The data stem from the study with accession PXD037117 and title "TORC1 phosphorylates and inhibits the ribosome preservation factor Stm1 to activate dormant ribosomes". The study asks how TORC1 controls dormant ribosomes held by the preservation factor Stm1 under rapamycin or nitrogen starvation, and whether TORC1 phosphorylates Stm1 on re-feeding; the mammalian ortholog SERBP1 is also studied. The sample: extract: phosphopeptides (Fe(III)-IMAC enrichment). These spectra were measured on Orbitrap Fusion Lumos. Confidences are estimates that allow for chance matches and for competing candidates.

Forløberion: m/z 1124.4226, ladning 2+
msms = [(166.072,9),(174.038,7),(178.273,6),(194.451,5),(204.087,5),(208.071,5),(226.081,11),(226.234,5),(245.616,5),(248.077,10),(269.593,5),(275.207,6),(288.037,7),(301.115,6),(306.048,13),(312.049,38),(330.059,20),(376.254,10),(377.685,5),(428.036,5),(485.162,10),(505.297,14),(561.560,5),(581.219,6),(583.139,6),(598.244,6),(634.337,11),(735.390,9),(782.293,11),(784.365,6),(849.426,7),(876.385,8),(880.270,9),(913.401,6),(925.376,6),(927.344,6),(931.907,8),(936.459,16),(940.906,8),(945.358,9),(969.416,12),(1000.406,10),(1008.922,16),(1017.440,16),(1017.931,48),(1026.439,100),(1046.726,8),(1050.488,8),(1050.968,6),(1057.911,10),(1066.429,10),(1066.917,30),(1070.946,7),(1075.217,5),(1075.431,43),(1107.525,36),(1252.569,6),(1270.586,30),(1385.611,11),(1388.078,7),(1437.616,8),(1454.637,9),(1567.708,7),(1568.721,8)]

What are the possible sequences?
NGES(ph)DLS(ph)DYGNSNTEETKK [near certain, 99%]

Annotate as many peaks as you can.
  1075.431 precursor-H3PO4^2
  1107.525 y10
  1270.586 y11
  936.459 y8
  505.297 y4
  1385.611 y12
  634.337 y5
  376.254 y3
  485.162 b5-H3PO4
  880.270 b8-H3PO4
  1454.637 y13-H3PO4
  735.390 y6
  1568.721 y14-H3PO4 M+1
  849.426 y7
  1567.708 y14-H3PO4
  784.365 y14-H3PO4^2
  925.376 y16-H3PO4^2
  598.244 b6-H3PO4
  583.139 b5
  301.115 b3
  1252.569 y11-H2O
  275.207 y2

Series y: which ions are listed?
y2, y3, y4, y5, y6, y7, y8, y10, y11 and y12.

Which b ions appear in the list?
b3 and b5.

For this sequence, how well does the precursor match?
+2.3 ppm, based on a calculated m/z of 1124.4200.

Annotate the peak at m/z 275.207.
Peak at m/z 275.207, assigned y2: the last 2 residues (KK), charge 1+.